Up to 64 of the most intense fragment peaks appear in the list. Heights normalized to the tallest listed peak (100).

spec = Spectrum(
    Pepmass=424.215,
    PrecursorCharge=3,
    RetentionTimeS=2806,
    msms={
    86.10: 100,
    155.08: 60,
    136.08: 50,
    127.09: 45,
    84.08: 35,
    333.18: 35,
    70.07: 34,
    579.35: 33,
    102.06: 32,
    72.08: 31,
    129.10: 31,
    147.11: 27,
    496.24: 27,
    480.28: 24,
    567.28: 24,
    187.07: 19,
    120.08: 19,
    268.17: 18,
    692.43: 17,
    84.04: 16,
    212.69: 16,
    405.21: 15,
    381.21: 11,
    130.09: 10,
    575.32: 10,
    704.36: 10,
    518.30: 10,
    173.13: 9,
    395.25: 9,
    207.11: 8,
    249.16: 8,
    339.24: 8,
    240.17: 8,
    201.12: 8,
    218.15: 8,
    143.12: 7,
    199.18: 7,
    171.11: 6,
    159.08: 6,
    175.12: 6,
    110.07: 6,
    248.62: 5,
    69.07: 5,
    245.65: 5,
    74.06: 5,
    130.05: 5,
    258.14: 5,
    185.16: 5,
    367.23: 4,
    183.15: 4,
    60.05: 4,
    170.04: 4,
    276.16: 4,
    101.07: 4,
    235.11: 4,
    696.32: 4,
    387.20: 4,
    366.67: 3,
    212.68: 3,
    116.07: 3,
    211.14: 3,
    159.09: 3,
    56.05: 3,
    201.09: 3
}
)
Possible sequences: {"KFEIGEAYGEK": 0.99}
Modifications: none
Elemental formula: C58H87N13O19
Calculated mass: 1269.6241 Da
Explained intensity: 50%
Bond coverage: 8 of 10
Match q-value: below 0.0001
Protein match: WD-repeat protein (CNAG_01547, J9VTG9)
Taxon: Cryptococcus neoformans
Neutral mass: 1269.623 Da
Residues whose order the peaks leave open: K1-E3
Peak identities:
147.11: y1
74.06: y1²⁺
276.16: y2
333.18: y3
496.24: y4
248.62: y4²⁺
567.28: y5
696.32: y6
405.21: b3
518.30: b4
575.32: b5
704.36: b6
129.10: y1-H2O
130.09: y1-NH3
258.14: y2-H2O
387.20: b3-H2O
84.04: E-H2O immonium
84.08: K-NH3 immonium
86.10: L/I immonium
102.06: E immonium
120.08: F immonium
136.08: Y immonium

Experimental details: The sample analysed here came from Cryptococcus neoformans VNI. Protease used: trypsin. Spectrometer: Q Exactive HF.